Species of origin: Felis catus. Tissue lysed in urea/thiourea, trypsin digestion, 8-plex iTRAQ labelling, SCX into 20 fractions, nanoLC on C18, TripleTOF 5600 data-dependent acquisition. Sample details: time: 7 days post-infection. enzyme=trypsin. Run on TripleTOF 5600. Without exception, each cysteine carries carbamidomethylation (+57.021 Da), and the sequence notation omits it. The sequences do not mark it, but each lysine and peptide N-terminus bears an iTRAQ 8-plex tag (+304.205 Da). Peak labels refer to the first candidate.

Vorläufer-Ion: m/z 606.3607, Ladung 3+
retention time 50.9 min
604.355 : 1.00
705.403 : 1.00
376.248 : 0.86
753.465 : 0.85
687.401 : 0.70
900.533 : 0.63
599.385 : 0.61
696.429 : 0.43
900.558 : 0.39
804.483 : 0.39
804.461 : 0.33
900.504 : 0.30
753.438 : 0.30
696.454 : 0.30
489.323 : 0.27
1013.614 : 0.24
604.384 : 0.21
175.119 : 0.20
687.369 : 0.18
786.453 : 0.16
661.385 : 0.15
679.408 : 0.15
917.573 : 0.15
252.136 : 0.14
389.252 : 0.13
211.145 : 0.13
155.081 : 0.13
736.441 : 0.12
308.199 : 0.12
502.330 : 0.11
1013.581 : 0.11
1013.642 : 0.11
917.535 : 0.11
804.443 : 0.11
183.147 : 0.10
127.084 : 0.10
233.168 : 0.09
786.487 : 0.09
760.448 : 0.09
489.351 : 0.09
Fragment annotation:
175.12	y1
389.25	y3
502.33	y4
599.39	y5
696.43	y6
753.47	y7
900.53	y8
1013.61	y9
376.25	b1
604.36	b3
705.40	b4
804.48	b5
917.57	b6
679.41	y6-NH3
736.44	y7-NH3
687.40	b4-H2O
786.45	b5-H2O
155.08	int GP
183.15	int PL-CO
211.15	int PL
252.14	int GPP
308.20	int PPL
Sequence: ALDTVLFGPPLLTR
Reliability: 99%
Modifications: only the fixed ones | Molecular formula: C78[13C]7H141N20[15N]O22 | Theoretical neutral mass: 1816.0765 Da | Precursor error: -8.9 ppm | Protein: SAM domain-containing protein (STIM1, A0ABI7ZNF4) | Position in protein: 194-207 | Order taken from the database: L2-D3, L12-T13